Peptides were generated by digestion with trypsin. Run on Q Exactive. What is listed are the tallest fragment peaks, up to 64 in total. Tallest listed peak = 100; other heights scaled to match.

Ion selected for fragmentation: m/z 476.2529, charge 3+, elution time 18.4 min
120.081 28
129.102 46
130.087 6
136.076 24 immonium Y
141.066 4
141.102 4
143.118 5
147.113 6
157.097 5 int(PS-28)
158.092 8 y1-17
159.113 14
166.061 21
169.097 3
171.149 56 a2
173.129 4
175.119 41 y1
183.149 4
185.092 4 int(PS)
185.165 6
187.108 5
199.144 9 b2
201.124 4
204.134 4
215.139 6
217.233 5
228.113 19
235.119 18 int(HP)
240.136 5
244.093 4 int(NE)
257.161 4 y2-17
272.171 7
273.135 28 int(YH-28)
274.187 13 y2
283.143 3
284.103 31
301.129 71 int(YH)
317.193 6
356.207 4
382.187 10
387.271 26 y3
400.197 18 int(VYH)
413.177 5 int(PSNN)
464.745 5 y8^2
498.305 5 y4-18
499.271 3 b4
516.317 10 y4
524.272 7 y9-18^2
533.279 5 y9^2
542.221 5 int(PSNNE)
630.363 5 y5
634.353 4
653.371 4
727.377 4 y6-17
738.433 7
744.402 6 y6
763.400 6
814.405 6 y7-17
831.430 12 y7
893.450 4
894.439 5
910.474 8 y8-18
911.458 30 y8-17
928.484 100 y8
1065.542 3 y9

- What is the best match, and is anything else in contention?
  VVYHPSNNELVR - confident, 99%

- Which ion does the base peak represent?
  Identity of m/z 928.484: y8 - the last 8 residues (PSNNELVR), charge 1+.